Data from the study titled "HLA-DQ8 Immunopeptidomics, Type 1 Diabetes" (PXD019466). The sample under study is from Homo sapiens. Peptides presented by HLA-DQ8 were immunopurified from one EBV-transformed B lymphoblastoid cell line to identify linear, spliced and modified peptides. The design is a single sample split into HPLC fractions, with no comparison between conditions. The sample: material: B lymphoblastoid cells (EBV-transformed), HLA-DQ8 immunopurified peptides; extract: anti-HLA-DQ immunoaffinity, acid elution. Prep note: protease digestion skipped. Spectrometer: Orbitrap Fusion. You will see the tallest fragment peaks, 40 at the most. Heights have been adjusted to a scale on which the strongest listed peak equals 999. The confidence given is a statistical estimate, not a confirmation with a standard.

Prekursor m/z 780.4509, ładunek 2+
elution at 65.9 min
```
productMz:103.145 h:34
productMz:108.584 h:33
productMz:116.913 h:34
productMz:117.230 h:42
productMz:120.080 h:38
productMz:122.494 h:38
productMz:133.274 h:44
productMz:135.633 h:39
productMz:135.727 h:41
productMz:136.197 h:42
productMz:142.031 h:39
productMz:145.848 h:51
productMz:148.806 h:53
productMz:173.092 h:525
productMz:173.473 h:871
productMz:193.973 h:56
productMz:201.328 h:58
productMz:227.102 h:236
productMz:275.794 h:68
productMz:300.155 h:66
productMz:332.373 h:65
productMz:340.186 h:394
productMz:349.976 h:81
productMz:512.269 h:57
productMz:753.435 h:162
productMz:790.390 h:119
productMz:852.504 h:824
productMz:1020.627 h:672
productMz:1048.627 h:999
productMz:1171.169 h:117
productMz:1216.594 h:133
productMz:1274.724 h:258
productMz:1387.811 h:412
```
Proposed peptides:
1) LQRNAGLVPVPELPG (prob. 0.90)
Modified residues: none
Calculated monoisotopic mass: 1558.8831 Da
Intensity explained: 68%
Bond coverage: 5 of 14
Species: Homo sapiens
Precursor neutral mass: 1558.887 Da
Residues the ladder does not order: L1-L7, P9-V10, P11-E12, P14-G15
Fragment matches: 173.092 y2 | 227.102 int(PE) | 340.186 int(PEL) | 512.269 y5 | 753.435 b7 | 852.504 b8 | 1020.627 a10 | 1048.627 b10 | 1274.724 b12 | 1387.811 b13